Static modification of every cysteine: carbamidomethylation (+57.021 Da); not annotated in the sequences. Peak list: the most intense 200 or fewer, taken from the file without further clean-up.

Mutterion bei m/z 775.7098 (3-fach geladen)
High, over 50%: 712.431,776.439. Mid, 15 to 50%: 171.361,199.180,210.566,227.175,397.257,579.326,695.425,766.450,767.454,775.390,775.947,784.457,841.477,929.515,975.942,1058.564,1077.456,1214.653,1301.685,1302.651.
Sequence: SSGSGTM(+15.99)SDVVSGVEYAVQAHIK
Probability correct: 90%
Modified residues: oxidation on M7; Molecular formula: C97H157N27O37S; Calculated mass: 2324.0954 Da; Bond coverage: 8 of 22; Protein match: Peptidase S8/S53 domain-containing protein (ASPBRDRAFT_54314, A0A1L9ULD7); Observed mass: 2324.108 Da
Identified fragments: y12 1301.685; y9 1058.564; y8 929.515; y6 695.425; y7 766.450; y11 1214.653; y10 2+ 579.326; y3 397.257; y7 isotope 767.454

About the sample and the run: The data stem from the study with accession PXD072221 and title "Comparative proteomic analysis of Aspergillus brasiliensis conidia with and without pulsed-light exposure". The sample comes from Aspergillus brasiliensis CBS 101740. Sample conditions: strain: CBS 101740; material: conidia; treatment: pulsed light; dose: 1.24 J/cm2. The digest was prepared with trypsin. The instrument used was Q Exactive HF.